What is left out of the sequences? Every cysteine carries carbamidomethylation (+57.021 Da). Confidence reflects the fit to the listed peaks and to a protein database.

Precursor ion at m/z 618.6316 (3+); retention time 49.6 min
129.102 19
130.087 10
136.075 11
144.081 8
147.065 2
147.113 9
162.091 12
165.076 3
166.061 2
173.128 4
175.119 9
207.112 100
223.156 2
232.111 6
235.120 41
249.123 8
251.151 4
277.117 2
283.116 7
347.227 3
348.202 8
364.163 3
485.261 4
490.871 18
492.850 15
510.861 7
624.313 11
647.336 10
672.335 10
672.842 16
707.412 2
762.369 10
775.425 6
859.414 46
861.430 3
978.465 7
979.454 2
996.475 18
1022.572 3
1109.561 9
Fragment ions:
147.113 y1 +K
347.227 y3 +SL
647.336 y6 +NGE
762.369 y7 +D
859.414 y8 +P
996.475 y9 +H
1109.561 y10 +L
672.335 y12^2 +PH
129.102 y1-18
130.087 y1-17
978.465 y9-18
979.454 y9-17
364.163 b3-18
207.112 a2
223.156 int. HL-28
235.120 int. PH
249.123 int. FE-28
251.151 int. HL
277.117 int. FE
348.202 int. PHL
485.261 int. PHLH
672.842 y12^2 isotope
Matches:
#1 SFFEPHLHPDNGESLK (confidence 99%)
Calculated mass: 1852.8744 Da; Mass error: -0.8 ppm; Explained intensity: 73%; Cleavages seen: 8 of 15; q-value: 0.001; Order not shown by the fragments: S1-E4, P5-H6, N11-E13, S14-L15

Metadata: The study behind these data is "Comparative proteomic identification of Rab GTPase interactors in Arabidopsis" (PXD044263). The sample was taken from Arabidopsis thaliana. The study sought candidate interactors of post-Golgi Rab GTPases in Arabidopsis roots. GFP-tagged RAB-A5c, RAB-A2a and RAB-G3f were pulled down with anti-GFP beads from crosslinked microsomes, with untagged wild-type Col-0 plants as control, about three replicates per line. Interactor lists were ranked by comparing the proteomes. Proteins were subjected to digestion with trypsin. Recorded on Q Exactive.